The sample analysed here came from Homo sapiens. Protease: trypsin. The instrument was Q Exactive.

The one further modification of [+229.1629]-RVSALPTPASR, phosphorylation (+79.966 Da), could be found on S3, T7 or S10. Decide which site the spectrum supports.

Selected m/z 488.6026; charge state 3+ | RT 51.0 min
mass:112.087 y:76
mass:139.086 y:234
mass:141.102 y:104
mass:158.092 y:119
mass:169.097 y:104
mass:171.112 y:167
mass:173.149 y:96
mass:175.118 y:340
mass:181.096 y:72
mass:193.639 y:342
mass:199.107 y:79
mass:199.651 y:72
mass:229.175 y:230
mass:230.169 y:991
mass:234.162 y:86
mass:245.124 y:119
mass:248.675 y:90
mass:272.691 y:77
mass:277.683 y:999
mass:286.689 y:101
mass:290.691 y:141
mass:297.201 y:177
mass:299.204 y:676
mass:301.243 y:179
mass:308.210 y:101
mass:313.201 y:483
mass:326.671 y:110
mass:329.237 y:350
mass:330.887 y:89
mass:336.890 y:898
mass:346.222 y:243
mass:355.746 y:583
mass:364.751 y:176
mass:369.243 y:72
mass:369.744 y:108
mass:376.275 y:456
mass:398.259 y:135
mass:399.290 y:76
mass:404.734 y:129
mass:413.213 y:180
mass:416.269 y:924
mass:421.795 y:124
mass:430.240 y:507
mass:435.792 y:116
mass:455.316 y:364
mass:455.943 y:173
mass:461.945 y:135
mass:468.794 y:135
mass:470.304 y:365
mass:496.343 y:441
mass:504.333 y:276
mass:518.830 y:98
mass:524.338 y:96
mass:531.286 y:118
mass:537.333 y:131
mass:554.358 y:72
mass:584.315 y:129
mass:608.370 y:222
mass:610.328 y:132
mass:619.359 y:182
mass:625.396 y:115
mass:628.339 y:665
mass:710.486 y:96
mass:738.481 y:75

b3++ at 326.671, y5 at 531.286 and y6 at 628.339: consistent with S3, not with T7. The evidence from y4 at 430.240, y5 at 531.286 and y6 at 628.339 fits S3 and not S10. Answer: S3 ([+229.1629]-RVS[+79.9663]ALPTPASR).

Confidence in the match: 99%
Annotated peaks: b3-H3PO4++ 277.683; cleaved tag 230.169; y6 628.339; y4 430.240; b4-H3PO4++ 313.201; b1++ 193.639; y1 175.118; y4-NH3 413.213; precursor-H3PO4+++ 455.943; b7-H3PO4++ 468.794; y6-H2O 610.328; y1-NH3 158.092; y2-NH3 245.124; y5 531.286; b4-H3PO4 625.396; b3++ 326.671; b5-H3PO4++ 369.744; imm(R-NH3) 112.087; b5-H3PO4 738.481; b3-H3PO4 554.358